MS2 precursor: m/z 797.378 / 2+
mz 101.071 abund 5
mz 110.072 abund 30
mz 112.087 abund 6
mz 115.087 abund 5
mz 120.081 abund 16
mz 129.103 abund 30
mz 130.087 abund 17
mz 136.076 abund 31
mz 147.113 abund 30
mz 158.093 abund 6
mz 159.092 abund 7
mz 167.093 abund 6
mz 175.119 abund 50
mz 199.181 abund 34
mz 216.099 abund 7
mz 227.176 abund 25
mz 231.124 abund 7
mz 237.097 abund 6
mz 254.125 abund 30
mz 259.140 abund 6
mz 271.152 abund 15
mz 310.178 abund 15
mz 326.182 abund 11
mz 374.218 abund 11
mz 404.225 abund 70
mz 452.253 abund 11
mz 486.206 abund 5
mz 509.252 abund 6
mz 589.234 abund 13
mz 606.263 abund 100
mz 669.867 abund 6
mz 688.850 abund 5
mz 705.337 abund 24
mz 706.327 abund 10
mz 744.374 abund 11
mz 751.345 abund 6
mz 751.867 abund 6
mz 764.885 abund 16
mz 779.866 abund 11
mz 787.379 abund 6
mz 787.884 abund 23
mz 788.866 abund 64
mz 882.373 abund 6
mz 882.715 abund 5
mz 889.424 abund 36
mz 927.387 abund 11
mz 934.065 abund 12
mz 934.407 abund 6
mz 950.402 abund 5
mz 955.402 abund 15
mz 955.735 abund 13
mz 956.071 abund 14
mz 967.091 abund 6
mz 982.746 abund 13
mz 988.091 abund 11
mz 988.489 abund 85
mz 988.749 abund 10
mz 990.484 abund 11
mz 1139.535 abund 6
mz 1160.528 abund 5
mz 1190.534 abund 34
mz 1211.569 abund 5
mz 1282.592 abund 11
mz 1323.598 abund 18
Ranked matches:
1. NRYGDVPC[+57.0215]LDQTR (99%)
Molecular formula: C65H104N22O23S
Theoretical neutral mass: 1592.7365 Da
Bonds covered: 6 of 12
Residues the ladder does not order: N1-R2, G4-D5, P7-D10, Q11-T12
Assignments:
m/z 101.07: imm. Q
m/z 112.09: imm. R-NH3
m/z 136.08: imm. Y
m/z 158.09: y1-NH3
m/z 175.12: y1
m/z 254.13: b2-NH3
m/z 259.14: y2-NH3
m/z 271.15: b2
m/z 404.23: y3
m/z 486.21: internal PC[+57.0215]LD
m/z 589.23: b5-NH3
m/z 606.26: b5
m/z 705.34: b6
m/z 788.87: prec-NH3++
m/z 889.42: y7
m/z 988.49: y8
m/z 1160.53: y10
m/z 1190.53: b10
m/z 1323.60: y11

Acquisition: Organism: Homo sapiens. HLA class I peptidomes were profiled by immunoprecipitation and LC-MS/MS across several cancer cell lines and primary fibroblasts to examine how protein abundance and turnover shape antigen presentation. Peptides from multiple allelic binding specificities were identified, and binding motifs were determined. Sample conditions: material: cells; extract: HLA class I bound peptides (immunoprecipitation); fraction: SCX fraction 2. Fragmentation: HCD.